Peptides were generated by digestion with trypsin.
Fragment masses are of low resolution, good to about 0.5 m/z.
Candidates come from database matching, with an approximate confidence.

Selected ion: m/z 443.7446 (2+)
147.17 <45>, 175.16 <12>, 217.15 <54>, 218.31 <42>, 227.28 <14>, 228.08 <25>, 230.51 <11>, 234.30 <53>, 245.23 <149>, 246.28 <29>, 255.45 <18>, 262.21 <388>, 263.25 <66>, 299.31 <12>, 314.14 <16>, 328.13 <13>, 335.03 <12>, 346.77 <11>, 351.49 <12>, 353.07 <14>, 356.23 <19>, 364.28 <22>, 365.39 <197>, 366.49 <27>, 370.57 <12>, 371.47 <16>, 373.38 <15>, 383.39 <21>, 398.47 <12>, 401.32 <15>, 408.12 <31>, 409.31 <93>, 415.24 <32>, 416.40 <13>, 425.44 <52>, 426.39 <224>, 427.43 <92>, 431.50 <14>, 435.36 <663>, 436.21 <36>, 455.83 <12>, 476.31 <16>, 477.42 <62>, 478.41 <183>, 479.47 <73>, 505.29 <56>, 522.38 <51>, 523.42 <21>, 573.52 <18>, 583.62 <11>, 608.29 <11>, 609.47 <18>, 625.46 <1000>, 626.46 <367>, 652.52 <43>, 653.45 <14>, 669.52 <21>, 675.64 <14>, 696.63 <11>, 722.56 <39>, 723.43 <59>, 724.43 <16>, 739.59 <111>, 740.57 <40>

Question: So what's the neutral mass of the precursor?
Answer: Using (m/z − 1.00728) × 2, the mass is 885.475 Da.

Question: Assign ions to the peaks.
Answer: 147.17 = y1, 365.39 = y3, 478.41 = y4, 625.46 = y5, 739.59 = y6, 262.21 = b2, 409.31 = b3, 522.38 = b4, 669.52 = b5, 245.23 = b2-17, 505.29 = b4-17, 652.52 = b5-17, 723.43 = b6-17, 234.30 = a2, 366.49 = y3+i, 479.47 = y4+i, 523.42 = b4+i, 626.46 = y5+i, 653.45 = b5-17+i, 724.43 = b6-17+i

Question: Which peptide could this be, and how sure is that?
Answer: FNFIFAK [firm]

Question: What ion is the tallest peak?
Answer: The ion y5 accounts for m/z 625.46: the last 5 residues (FIFAK), charge 1+.